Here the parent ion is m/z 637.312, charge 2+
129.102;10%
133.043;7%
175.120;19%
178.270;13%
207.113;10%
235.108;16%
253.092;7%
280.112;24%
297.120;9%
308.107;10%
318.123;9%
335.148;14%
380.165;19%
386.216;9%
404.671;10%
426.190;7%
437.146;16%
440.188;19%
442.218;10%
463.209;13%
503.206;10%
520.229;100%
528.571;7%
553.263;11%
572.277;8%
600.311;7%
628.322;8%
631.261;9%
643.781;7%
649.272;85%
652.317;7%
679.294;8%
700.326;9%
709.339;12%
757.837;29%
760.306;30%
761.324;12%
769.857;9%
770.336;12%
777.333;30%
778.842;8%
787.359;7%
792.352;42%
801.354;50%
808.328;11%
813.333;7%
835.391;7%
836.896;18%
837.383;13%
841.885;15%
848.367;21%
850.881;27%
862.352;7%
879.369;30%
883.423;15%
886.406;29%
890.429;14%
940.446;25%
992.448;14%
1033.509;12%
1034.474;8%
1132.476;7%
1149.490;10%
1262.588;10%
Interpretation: SFVGPGEVDGPGR (0.90)
Monoisotopic mass: 1272.6099 Da
Intensity explained: 10%
Bonds covered: 6 of 12
From protein: Centrosomal protein of 170 kDa protein B (Cep170b, Q80U49)
Residues: 802-814
Species: Mus musculus
Measured neutral mass: 1272.609 Da
Residues the ladder does not order: S1-F2, P5-E7, V8-D9, G10-G12
Interpreted peaks:
y1 175.12
y4 386.22
y6 600.31
y9 883.42
y9 2+ 442.22
y10 940.45
b2 235.11
a2 207.11

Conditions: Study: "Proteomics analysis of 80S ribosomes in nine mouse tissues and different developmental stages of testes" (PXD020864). The specimen is from Mus musculus. The sample: material: brain; time: adult; extract: 80S ribosome (monosome) proteins. Proteolytic enzyme: trypsin. Which instrument and fragmentation? Orbitrap Fusion Lumos and HCD.